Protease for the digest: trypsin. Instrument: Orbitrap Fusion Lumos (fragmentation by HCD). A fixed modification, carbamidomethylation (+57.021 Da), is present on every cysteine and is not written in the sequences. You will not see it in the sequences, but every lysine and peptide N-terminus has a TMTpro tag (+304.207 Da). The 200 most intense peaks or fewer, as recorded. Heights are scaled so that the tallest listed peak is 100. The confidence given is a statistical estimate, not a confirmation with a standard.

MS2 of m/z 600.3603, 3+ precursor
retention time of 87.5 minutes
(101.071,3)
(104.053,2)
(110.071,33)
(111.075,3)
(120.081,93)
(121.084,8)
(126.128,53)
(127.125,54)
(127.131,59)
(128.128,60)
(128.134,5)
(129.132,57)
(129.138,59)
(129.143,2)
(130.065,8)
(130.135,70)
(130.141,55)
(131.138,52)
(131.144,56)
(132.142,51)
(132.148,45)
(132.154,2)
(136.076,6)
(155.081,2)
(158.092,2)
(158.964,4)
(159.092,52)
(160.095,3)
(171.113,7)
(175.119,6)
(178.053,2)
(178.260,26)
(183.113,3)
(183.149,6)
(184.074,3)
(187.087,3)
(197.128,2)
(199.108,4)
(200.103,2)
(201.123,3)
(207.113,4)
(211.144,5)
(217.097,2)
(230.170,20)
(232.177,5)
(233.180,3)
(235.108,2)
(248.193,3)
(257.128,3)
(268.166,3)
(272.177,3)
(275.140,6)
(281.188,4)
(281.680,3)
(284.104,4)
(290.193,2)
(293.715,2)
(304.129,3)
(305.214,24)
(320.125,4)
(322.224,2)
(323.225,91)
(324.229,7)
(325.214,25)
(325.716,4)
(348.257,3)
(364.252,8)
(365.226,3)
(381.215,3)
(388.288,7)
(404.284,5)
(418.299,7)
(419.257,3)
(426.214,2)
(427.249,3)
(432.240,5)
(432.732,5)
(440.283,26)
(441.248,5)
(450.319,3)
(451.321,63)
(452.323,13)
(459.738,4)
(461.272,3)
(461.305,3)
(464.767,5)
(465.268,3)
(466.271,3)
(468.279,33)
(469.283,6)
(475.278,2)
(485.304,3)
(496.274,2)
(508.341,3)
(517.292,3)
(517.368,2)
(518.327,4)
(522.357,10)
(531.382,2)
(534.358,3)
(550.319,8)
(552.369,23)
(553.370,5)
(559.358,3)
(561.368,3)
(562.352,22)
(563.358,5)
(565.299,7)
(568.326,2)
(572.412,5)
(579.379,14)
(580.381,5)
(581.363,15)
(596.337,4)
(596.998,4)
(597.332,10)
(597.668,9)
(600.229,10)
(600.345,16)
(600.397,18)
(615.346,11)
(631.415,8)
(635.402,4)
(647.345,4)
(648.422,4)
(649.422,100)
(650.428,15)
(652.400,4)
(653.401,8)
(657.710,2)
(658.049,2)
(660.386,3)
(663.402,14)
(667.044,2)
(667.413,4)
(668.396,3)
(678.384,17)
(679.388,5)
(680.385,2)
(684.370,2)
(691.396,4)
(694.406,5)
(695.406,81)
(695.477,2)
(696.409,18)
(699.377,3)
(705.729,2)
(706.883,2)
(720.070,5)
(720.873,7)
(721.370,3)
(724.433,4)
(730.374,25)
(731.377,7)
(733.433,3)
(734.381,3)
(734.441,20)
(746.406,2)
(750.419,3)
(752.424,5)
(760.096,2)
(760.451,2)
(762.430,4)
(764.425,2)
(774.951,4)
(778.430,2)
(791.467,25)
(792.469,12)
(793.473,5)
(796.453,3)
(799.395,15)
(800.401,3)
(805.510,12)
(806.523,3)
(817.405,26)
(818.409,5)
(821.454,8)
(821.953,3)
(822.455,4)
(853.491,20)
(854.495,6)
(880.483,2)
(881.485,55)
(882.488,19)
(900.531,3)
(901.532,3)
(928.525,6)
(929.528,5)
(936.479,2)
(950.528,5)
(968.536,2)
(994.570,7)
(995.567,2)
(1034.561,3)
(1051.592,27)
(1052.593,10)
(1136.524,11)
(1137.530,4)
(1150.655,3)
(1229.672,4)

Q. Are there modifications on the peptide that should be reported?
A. No reportable modification.

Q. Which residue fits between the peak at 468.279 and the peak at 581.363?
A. The spacing of 113.084 matches leucine or isoleucine (L/I), whose residue mass is 113.084.

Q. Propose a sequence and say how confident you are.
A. YLNWIGVPTK (very high, 99%)

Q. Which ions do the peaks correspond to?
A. reporter at 126.128, reporter at 127.125, reporter at 127.131, reporter at 128.128, reporter at 128.134, reporter at 129.132, reporter at 129.138, reporter at 129.143, reporter at 130.135, reporter at 130.141, reporter at 131.138, reporter at 131.144, reporter at 132.142, reporter at 132.148, reporter at 132.154, imm(Y) at 136.076, imm(W) at 159.092, imm(W) iso1 at 160.095, internal IG at 171.113, internal VP at 197.128, internal PT at 199.108, cleaved tag at 305.214, y(3)++ at 325.214, y(3)++ iso1 at 325.716, a(1)+ at 440.283, y(1)+ at 451.321, y(1)+ iso1 at 452.323, b(1)+ at 468.279, b(1)+ iso1 at 469.283, y(2)-H2O+ at 534.358, y(2)+ at 552.369, y(2)+ iso1 at 553.370, b(2)+ at 581.363, y(3)-H2O+ at 631.415, y(3)+ at 649.422, y(3)+ iso1 at 650.428, a(3)+ at 667.413, b(3)-NH3+ at 678.384, b(3)-NH3+ iso1 at 679.388, b(3)-NH3+ iso2 at 680.385, b(3)+ at 695.406, b(3)+ iso1 at 696.409, y(5)+ at 805.510, a(4)+ at 853.491, a(4)+ iso1 at 854.495, b(4)+ at 881.485, b(4)+ iso1 at 882.488, b(5)+ at 994.570, b(5)+ iso1 at 995.567, b(6)-NH3+ at 1034.561, b(6)+ at 1051.592, b(6)+ iso1 at 1052.593, b(7)+ at 1150.655